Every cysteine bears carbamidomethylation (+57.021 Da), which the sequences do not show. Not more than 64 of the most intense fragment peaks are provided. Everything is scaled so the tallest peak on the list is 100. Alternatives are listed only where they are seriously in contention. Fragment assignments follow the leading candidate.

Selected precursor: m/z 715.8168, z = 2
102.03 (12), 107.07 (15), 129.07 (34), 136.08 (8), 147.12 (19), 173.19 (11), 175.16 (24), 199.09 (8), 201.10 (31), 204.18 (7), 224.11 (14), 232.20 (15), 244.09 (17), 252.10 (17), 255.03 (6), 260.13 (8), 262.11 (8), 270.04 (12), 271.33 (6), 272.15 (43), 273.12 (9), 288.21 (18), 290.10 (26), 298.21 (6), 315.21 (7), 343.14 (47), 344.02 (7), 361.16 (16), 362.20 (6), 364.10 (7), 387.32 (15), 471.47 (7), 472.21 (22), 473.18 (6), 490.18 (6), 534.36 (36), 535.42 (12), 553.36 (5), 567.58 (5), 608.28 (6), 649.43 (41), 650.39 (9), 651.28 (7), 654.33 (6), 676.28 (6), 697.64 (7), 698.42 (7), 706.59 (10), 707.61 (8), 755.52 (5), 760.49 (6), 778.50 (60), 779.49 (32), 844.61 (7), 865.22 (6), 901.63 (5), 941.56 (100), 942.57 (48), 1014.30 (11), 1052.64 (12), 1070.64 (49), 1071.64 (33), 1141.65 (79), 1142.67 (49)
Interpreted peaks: 175.16 = y1; 288.21 = y2; 387.32 = y3; 534.36 = y4; 649.43 = y5; 778.50 = y6; 941.56 = y7; 471.47 = y7 2+; 1070.64 = y8; 1141.65 = y9; 290.10 = b2; 361.16 = b3; 490.18 = b4; 271.33 = y2-NH3; 760.49 = y6-H2O; 1052.64 = y8-H2O; 272.15 = b2-H2O; 343.14 = b3-H2O; 472.21 = b4-H2O; 102.03 = a1; 262.11 = a2; 136.08 = Imm-Y; 535.42 = y4 13C; 650.39 = y5 13C; 779.49 = y6 13C; 942.57 = y7 13C; 1071.64 = y8 13C; 1142.67 = y9 13C
Best hit: ECAEYEDFVIR [almost certain, 99%]
Calculated monoisotopic mass: 1429.6184 Da
Mass error: +0.5 ppm
Taxon: Toxoplasma gondii
Order taken from the database: E1-C2

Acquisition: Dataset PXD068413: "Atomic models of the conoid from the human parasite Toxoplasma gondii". The sample material stems from Toxoplasma gondii. Protease: trypsin. Instrument for these spectra: Orbitrap Eclipse. Fragment tolerance: 0.5 m/z.